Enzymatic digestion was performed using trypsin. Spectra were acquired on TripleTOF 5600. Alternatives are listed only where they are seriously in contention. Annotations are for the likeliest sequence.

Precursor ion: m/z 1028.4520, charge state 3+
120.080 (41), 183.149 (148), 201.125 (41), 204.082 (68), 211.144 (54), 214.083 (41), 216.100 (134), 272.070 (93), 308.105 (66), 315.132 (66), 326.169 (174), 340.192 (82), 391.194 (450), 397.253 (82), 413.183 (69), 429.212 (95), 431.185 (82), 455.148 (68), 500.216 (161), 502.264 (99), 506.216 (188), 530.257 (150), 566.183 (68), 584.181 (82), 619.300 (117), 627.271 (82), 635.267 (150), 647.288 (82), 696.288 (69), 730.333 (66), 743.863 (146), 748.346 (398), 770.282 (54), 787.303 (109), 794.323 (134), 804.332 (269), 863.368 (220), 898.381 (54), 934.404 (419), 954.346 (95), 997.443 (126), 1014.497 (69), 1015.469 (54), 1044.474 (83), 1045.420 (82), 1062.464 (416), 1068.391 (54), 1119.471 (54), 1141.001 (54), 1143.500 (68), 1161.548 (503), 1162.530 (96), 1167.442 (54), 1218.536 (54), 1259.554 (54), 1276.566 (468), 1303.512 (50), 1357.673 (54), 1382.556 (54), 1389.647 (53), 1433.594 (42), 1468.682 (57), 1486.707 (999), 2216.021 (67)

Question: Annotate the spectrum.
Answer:
Imm-F 120.08
int PI-CO 183.15
int PI 211.14
b_2 216.10
int C[Carbamidomethyl]F 308.11
int QAD 315.13
int PLD 326.17
y_3 391.19
b_4-H2O 413.18
int NTNV 429.21
b_4 431.19
int C[Carbamidomethyl]PIE 500.22
a_5 502.26
y_4 506.22
b_5 530.26
int EC[Carbamidomethyl]FM[Oxidation] 584.18
b_6-NH3 627.27
y_5 635.27
int PIEC[Carbamidomethyl]F 647.29
y_6-H2O 730.33
y_13^2+ 743.86
y_6 748.35
b_7-NH3 787.30
int PIEC[Carbamidomethyl]FM[Oxidation] 794.32
b_7 804.33
y_7 863.37
y_8 934.40
b_9-NH3 997.44
y_9-H2O 1044.47
y_9 1062.46
b_10 1143.50
y_10 1161.55
y_11-NH3 1259.55
y_11 1276.57
y_12 1389.65
b_12-NH3 1433.59
y_13-H2O 1468.68
y_13 1486.71
y_19-CH4SO 2216.02

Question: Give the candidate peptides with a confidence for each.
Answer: TNTNVNC[Carbamidomethyl]PIEC[Carbamidomethyl]FM[Oxidation]PLDVQADIEDSRE
ID confidence: high, 99%

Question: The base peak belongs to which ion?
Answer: Peak at m/z 1486.707, assigned y_13: the last 13 residues (PLDVQADIEDSRE), charge 1+.

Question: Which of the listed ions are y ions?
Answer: y3, y4, y5, y6, y7, y8, y9, y10, y11, y12 and y13.

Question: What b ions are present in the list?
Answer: b2, b4, b5, b7 and b10.

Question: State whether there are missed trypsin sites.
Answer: 1, namely after R25.